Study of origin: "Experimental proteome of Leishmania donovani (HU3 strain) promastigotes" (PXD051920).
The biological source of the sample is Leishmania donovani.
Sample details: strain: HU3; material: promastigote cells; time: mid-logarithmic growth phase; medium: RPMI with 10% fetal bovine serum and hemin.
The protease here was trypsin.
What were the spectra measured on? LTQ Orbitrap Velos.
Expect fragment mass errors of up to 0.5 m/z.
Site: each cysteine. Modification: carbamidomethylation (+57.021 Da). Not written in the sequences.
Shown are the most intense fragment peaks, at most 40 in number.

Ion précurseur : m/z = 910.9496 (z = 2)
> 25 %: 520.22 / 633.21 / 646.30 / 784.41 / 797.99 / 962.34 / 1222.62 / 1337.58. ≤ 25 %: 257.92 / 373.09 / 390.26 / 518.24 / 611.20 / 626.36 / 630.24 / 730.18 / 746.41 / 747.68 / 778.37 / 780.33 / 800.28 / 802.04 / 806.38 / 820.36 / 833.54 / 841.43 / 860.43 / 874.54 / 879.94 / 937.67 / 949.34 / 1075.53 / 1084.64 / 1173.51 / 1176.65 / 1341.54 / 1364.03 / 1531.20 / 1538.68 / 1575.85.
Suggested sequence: IIPCDFIGCVQTQNR
Confidence in the match: 99%
Elemental formula: C77H125N23O24S2; Theoretical neutral mass: 1819.8709 Da; Precursor error: +7.5 ppm; Intensity explained: 37%; Protein's organism: Leishmania donovani; Order not fixed by the main ion series: P3-C4, G8-V10, T12-R15
Ion assignments: 518.24 is y4 | 646.30 is y5 +Q | 962.34 is y8 +GCV | 1075.53 is y9 +I | 1222.62 is y10 +F | 1337.58 is y11 +D | 797.99 is y13 2+ +PC | 746.41 is b6 | 841.43 is b7-H2O